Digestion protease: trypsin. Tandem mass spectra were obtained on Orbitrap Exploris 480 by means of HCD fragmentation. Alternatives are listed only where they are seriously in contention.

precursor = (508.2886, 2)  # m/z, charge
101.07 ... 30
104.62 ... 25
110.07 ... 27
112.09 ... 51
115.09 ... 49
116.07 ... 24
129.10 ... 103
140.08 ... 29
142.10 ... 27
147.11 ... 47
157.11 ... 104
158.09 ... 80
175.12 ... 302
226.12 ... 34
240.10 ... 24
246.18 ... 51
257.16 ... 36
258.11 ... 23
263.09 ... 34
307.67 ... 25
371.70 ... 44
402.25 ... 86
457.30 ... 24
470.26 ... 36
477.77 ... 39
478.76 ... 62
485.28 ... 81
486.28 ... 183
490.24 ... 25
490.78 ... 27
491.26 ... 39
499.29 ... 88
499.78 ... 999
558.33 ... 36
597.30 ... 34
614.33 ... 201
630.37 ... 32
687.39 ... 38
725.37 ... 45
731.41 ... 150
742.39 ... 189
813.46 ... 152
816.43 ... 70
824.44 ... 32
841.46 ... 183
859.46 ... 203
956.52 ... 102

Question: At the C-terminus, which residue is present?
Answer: Arginine [R].

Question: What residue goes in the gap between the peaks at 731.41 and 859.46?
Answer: Gap of 128.05 observed, consistent with residue mass 128.06 for glutamine (Q).

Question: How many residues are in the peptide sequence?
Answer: Length: 8 residues.

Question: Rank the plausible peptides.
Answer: RQTVEQVR
Certainty: 0.99

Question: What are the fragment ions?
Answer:
ion	m/z
Imm-Q	101.07
Imm-R-17	112.09
y_1-18	157.11
y_1-17	158.09
y_1	175.12
int EQ-18	240.10
y_2-17	257.16
int EQ	258.11
b_5(2+)	307.67
b_6(2+)	371.70
y_3	402.25
b_4	485.28
precursor-18(2+)	499.29
precursor-17(2+)	499.78
b_5-17	597.30
b_5	614.33
b_6-17	725.37
y_6	731.41
b_6	742.39
a_7	813.46
b_7-17	824.44
b_7	841.46
y_7	859.46

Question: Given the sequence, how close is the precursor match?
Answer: The error is +5.5 ppm relative to the theoretical m/z of 508.2858.

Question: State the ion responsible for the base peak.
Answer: That's precursor-17(2+) at m/z 499.78, in other words the whole peptide after loss of ammonia.